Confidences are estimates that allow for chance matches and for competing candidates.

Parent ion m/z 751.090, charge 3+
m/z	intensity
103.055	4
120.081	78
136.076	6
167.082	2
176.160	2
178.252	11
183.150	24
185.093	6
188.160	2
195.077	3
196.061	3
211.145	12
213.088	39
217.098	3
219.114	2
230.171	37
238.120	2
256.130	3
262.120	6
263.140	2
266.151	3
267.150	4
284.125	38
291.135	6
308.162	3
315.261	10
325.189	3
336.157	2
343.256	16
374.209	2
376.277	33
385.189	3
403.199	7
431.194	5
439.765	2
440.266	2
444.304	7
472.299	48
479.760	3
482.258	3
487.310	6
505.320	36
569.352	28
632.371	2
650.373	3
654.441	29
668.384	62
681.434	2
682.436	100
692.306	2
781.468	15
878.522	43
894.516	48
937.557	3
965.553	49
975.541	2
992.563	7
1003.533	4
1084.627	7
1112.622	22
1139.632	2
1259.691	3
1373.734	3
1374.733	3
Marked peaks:
376.277,y1
505.320,y2
668.384,y3
781.468,y4
878.522,y5
439.765,y5²⁺
992.563,y6
1139.632,y7
343.256,b1
472.299,b2
569.352,b3
682.436,b4
894.516,b6
965.553,b7
1112.622,b8
1259.691,b9
1373.734,b10
487.310,y2-H2O
650.373,y3-H2O
975.541,y6-NH3
315.261,a1
444.304,a2
654.441,a4
937.557,a7
1084.627,a8
183.150,internal PI-CO
185.093,internal PD-CO
211.145,internal PI
213.088,internal PD
219.114,internal AF
262.120,internal FN
284.125,internal PDA
325.189,internal NPL
374.209,internal PLY
431.194,internal PDAF
692.306,internal PDAFFN
120.081,imm. F
136.076,imm. Y
230.171,tag ion
440.266,y5²⁺ iso1
1374.733,b10 iso1
Suggested sequence: (+229.16)-IEPIPDAFFNPLYEK(+229.16) - 99%
PTMs: a TMT 6/10/11-plex tag on the N-terminus and a TMT 6/10/11-plex tag on K15
Molecular formula: C103[13C]8H165N19[15N]2O28
Monoisotopic mass: 2250.2342 Da
Backbone bonds with an ion: 13 of 14
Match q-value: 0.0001
From protein: ATPase (Dhaf_0055, B8FY19)
Location: 173-187
Precursor neutral mass: 2250.248 Da

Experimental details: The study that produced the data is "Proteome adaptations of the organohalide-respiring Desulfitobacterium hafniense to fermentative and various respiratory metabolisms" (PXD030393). Species: Desulfitobacterium hafniense DCB-2. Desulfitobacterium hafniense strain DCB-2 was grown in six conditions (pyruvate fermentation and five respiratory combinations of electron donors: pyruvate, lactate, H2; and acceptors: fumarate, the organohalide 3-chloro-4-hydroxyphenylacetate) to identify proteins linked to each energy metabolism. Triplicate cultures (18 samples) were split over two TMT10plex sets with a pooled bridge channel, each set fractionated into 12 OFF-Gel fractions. Conditions of this sample: strain: DCB-2; material: cells; extract: OFF-Gel peptide fraction; fraction: 01. For digestion, trypsin was used. The fragmentation method was HCD, and the measurements were made on Orbitrap Fusion Lumos.